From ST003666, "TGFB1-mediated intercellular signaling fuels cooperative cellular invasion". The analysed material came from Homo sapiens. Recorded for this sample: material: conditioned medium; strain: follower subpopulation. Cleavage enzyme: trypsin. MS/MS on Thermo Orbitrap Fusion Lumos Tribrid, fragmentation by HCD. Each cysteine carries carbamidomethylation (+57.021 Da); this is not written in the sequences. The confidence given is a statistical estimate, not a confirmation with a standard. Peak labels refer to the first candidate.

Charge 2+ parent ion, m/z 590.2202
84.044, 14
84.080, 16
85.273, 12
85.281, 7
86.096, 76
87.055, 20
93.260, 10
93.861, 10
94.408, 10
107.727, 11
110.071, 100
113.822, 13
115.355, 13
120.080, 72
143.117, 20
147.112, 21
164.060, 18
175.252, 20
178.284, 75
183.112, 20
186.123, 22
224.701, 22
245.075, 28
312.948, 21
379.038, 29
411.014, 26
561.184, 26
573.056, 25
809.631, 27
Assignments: no ion series assigned
Ranking: none found
Observed mass: 1178.426 Da